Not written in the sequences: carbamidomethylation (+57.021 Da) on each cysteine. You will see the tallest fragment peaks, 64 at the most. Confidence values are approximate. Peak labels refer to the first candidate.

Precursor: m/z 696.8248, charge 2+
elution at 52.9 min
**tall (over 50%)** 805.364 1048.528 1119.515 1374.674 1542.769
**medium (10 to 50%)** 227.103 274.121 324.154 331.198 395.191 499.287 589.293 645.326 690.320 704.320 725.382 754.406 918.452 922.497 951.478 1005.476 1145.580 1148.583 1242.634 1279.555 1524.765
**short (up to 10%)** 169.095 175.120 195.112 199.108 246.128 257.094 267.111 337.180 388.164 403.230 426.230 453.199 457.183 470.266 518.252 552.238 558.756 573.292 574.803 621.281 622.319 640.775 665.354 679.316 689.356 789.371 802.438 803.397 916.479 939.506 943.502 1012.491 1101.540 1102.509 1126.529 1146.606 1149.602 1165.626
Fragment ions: y1 +R = 175.120, y3 +VE = 403.230, y5 +GE = 589.293, y6 +D = 704.320, y7 +T = 805.364, y8 +L = 918.452, y9 +S = 1005.476, y10 +N = 1119.515, y11 +C = 1279.555, b2 +IC = 274.121, b3 +N = 388.164, y10-17 = 1102.509, b4-18 = 457.183, a2 = 246.128
ID: ICNSLTDGEVER
Conf.: firm, 99%
Could also be: none found
PTMs: only the fixed ones
Error: -0.0 ppm
Explained intensity: 36%
Backbone bonds with an ion: 9 of 11
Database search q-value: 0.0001
From protein: Mitochondrial-processing peptidase subunit beta (g.26414, A0A1B6GLP2)
Location: 372-383
Precursor neutral mass: 1391.635 Da
Order not fixed by the main ion series: G8-E9, V10-E11
Probable second peptide in the scan: KKEEAPAPAPEPEPAPPPPEPEPAPSK, 4+, precursor 696.86. Ions: y3 = 331.198, y5 = 499.287, y7 = 725.382, b7 = 754.406, b9 = 922.497, y9 = 951.478, y10 = 1048.528, y11 = 1145.580, y12 = 1242.634, b15 = 1542.769

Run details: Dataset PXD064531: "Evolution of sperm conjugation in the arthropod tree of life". Sample details: organism: Cuerna striata; material: spermatostyles (pooled from several males); extract: SDS-PAGE gel slice, in-gel tryptic digest; fraction: gel slice 3. Protein cleavage by trypsin. Data were collected on Orbitrap Fusion Lumos.